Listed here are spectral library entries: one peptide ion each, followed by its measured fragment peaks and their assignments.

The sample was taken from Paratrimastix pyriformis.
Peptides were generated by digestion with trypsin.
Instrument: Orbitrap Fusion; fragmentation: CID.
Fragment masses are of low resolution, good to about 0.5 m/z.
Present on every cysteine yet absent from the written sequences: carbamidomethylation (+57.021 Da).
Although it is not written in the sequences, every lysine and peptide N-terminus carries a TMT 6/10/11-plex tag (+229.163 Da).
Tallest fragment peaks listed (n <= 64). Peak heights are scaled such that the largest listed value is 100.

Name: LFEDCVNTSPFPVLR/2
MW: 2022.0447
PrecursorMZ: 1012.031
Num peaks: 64
343.30 9 b1
376.32 5
490.29 10 b2
525.18 10
561.39 9
562.30 10
619.26 10 b3
728.48 11 y6
734.38 37 b4
735.32 18 b4 13C
791.29 5
800.43 22
815.56 6 y7
816.58 6
894.40 7 b5
906.35 11
907.15 8
917.33 6
948.66 24
949.50 14
953.74 5
962.35 6
971.43 5
979.69 11
980.59 100
981.90 10
985.53 5
990.49 7
991.30 10
993.63 9 b6
994.48 10
997.45 9
1001.66 5
1003.82 28 precursor-NH3 2+
1030.58 8 y9
1031.77 7
1037.84 8
1075.72 13
1076.70 5
1107.66 11 b7
1108.74 5 b7 13C
1129.83 5
1209.70 5
1273.39 6
1277.63 7 b9-H2O
1289.83 23 y11
1290.79 31
1296.80 9
1399.78 8
1401.94 7
1404.79 8 y12
1405.86 9
1463.92 7
1534.74 11
1539.74 8 b11
1616.99 5
1680.79 10 y14
1681.98 18
1696.78 7
1794.92 9
1866.11 5
1866.97 5
1868.97 14
1870.02 9
Est. probability: 99%

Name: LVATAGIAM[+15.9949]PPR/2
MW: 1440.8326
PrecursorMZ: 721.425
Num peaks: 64
230.17 4
248.39 2
343.12 5 b1
352.01 3
436.25 2
442.38 2
464.07 2
485.48 2
510.18 2
513.29 8 b3
548.72 2
587.05 3 y5
591.66 4
605.42 3
613.47 2
646.45 3
648.26 4
653.05 2
657.27 3 a5
662.08 4
663.91 5
675.76 2
682.41 3
683.57 2
685.17 5 b5
686.14 2 b5 13C
688.05 2
688.66 3
689.43 100
690.46 9
693.22 2
694.73 3
699.16 5
699.98 11 y6
700.85 3 y6 13C
701.61 3
702.99 2
703.87 5
705.57 4
707.27 2
708.82 3
709.78 3
710.39 6
711.36 2
712.48 12 precursor-H2O 2+
779.26 2
795.84 2
814.32 2
840.32 2
841.32 5
855.26 2
865.36 2
878.85 2
879.69 3
908.20 2
909.28 5
910.38 2
929.21 2
958.28 3
994.52 2
1000.49 3 y10
1035.60 2
1099.75 4
1284.73 2
Est. probability: 95%

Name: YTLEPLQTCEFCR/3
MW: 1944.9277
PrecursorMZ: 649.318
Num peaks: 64
335.28 10 y2
339.23 17
340.21 4
368.89 5
386.30 6 y5 2+
402.26 4
417.19 23
417.85 13
436.95 18 y6 2+
459.88 7
473.88 21 b6 2+
482.27 15 y3
483.32 12
489.16 5
491.88 20 y7-H2O 2+
494.34 4 b2
500.83 23 y7 2+
538.07 20 b7 2+
539.54 4
574.17 5
575.17 8
579.72 15
588.51 45 b8 2+
597.09 59
605.74 39 y9 2+
606.41 39
607.43 14
611.28 15 y4
612.28 6 y4 13C
617.55 4
628.31 20
631.83 10
632.99 6
634.00 7
637.84 100
639.17 4
640.14 11
641.09 12
643.20 4
687.61 4
723.99 4 b10-H2O 2+
733.43 4
735.50 4
736.38 92 b4
737.39 46 b4 13C
771.33 19 y5
772.74 11
777.52 5 y12 2+
806.52 7 b11 2+
810.44 7
838.80 4
841.34 4
872.70 44
877.66 4
886.65 10 b12 2+
897.43 4
946.57 16 b6
947.57 13
982.42 10 y7-H2O
983.45 6
1000.44 14 y7
1001.70 11
1074.70 6 b7
1075.74 6 b7 13C
Est. probability: 99%

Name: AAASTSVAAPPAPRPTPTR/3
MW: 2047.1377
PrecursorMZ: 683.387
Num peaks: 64
230.23 10
301.26 12 b1
341.85 17
350.83 12
372.28 14 b2
400.43 29
443.34 13 b3
444.71 9
515.35 11
516.21 7
523.50 7
524.40 9
530.36 8 b4
536.99 62
545.20 38 y10 2+
545.85 36
571.32 16 y5
572.24 10
580.80 9 y11 2+
616.86 9
631.29 7 b5
647.94 7
651.31 7
652.04 38
662.97 13
665.79 15
667.18 9
669.02 100
670.32 7
673.54 8
674.84 36
677.47 28 precursor-H2O 3+
700.33 23
701.30 9
709.63 10 y14 2+
718.31 20 b6
719.56 9
739.70 20 b14 2+
759.92 7 y15 2+
803.27 7
803.91 15 y16 2+
817.36 13 b7
824.66 7 y7
839.27 37 y17 2+
874.88 50 y18 2+
888.62 35 b8
889.64 12 b8 13C
910.36 28
915.92 23
923.82 17
937.80 59 b18 2+
938.76 12
945.78 49
946.63 61
947.50 46
948.17 42
959.62 42 b9
960.67 26 b9 13C
975.69 9
976.50 8
1029.51 7
1072.69 23
1073.74 27
1089.69 9 y10
Est. probability: 99%